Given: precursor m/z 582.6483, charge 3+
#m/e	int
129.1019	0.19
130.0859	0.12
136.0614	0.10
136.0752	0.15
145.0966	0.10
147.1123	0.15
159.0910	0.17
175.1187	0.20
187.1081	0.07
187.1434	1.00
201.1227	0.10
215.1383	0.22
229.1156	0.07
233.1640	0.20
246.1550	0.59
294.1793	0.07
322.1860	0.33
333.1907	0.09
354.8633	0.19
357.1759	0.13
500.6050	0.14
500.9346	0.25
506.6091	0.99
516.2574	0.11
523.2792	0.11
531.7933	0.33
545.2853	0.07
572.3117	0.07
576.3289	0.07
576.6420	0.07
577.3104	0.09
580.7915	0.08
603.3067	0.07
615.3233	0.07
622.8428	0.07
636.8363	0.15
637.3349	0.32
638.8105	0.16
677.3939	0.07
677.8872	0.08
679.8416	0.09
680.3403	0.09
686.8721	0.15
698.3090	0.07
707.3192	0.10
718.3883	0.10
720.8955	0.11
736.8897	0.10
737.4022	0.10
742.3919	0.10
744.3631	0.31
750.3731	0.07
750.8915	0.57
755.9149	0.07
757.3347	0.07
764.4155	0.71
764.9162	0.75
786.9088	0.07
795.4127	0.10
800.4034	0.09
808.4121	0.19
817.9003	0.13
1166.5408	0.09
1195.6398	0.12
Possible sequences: {"LDQVLDRFREVEAR": 0.99}
Elemental formula: C75H124N24O24; Calculated monoisotopic mass: 1744.9220 Da; Precursor error: +0.6 ppm; Matched intensity: 35%; Protein match: Peptide chain release factor 1 (prfA, Q9A9V5); Order not fixed by the main ion series: L1-D2, V4-D6, R7-R9, V11-E12
Peak assignments: 175.1187 [y1], 201.1227 [a2], 229.1156 [b2], 246.1550 [y2], 357.1759 [b3], 506.6091 [y12+++], 523.2792 [y8-NH3++], 531.7933 [y8++], 572.3117 [b9++], 576.6420 [precursor-H2O+++], 580.7915 [y9-NH3++], 603.3067 [y5], 636.8363 [b10++], 637.3349 [y10-NH3++], 686.8721 [y11-NH3++], 750.8915 [b12++], 808.4121 [y13-NH3++]

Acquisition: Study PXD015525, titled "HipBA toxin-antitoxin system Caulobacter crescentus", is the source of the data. Derived from Caulobacter vibrioides NA1000. The study examines three hipBA toxin-antitoxin modules in Caulobacter crescentus and their role in antibiotic persistence and phosphorylation of aminoacyl-tRNA synthetases. These runs are an initial phosphoproteome of unstressed wild-type NA1000 in exponential growth, analysed as strong cation exchange fractions enriched for phosphopeptides. Experimental condition: strain: NA1000; material: cells; genotype: wild type; time: exponential phase; medium: PYE; extract: SCX fraction, IMAC phosphopeptide enrichment. Digest: trypsin. Measured on Q Exactive (HCD).